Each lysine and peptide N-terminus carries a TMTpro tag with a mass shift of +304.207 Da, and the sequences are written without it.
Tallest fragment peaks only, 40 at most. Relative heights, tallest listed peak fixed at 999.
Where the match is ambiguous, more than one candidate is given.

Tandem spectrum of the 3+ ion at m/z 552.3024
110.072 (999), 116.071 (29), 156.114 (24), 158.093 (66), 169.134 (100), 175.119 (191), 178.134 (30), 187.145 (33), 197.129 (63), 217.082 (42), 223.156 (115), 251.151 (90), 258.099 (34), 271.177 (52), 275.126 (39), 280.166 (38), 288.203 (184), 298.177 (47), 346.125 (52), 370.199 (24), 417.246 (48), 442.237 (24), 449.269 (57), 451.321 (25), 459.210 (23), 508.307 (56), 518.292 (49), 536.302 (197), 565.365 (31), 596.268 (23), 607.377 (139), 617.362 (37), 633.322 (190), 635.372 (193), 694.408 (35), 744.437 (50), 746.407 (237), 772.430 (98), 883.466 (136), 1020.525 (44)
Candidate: GSSVHHLSEELR (secure)
Formula: C64[13C]7H116N20[15N]2O23 | Precursor error: +5.7 ppm | Share of listed intensity explained: 86% | Cleavages seen: 9 of 11 | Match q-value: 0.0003 | Protein: Epiplakin (Eppk1, Q8R0W0) | Taxon: Mus musculus | Neutral mass: 1653.885 Da | Residues whose order the peaks leave open: G1-S2, S8-E9
Fragment annotation:
110.072 999 immonium H
116.071 29 unassigned
156.114 24 unassigned
158.093 66 y1-NH3
169.134 100 unassigned
175.119 191 y1
178.134 30 unassigned
187.145 33 unassigned
197.129 63 unassigned
217.082 42 int. SE
223.156 115 int. HL-CO
251.151 90 int. HL
258.099 34 unassigned
271.177 52 y2-NH3
275.126 39 int. HH
280.166 38 unassigned
288.203 184 y2
298.177 47 unassigned
346.125 52 int. SEE
370.199 24 unassigned
417.246 48 y3
442.237 24 y7(2+)
449.269 57 b2
451.321 25 unassigned
459.210 23 int. LSEE
508.307 56 a3
518.292 49 b3-H2O
536.302 197 b3
565.365 31 unassigned
596.268 23 unassigned
607.377 139 a4
617.362 37 b4-H2O
633.322 190 y5
635.372 193 b4
694.408 35 unassigned
744.437 50 a5
746.407 237 y6
772.430 98 b5
883.466 136 y7
1020.525 44 y8

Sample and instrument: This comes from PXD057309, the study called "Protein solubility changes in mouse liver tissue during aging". Sample from Mus musculus. Recorded for this sample: run type: fraction series; material: liver; fraction: 22. Digestion protease: trypsin. Fragment spectra were generated by HCD and measured on Orbitrap Exploris 480.